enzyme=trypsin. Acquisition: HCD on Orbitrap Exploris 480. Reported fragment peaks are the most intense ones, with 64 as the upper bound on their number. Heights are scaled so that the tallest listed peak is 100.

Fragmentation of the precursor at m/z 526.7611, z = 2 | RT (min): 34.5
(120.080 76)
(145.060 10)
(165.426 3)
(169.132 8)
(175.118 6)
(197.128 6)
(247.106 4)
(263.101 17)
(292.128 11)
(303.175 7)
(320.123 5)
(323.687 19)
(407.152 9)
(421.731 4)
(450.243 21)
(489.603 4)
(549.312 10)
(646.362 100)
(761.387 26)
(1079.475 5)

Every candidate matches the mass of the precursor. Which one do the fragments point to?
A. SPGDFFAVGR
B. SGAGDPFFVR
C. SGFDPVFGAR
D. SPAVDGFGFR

C
The counts of b and y ions that match are 2 for A, 2 for B, 10 for C and 1 for D.

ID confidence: near certain, 99%
Fragment assignments: 120.080 [imm. F], 145.060 [b2], 169.132 [internal PV-CO], 175.118 [y1], 197.128 [internal PV], 263.101 [internal FD], 292.128 [b3], 303.175 [y3], 320.123 [internal GFD], 323.687 [y6^2+], 407.152 [b4], 450.243 [y4], 549.312 [y5], 646.362 [y6], 761.387 [y7]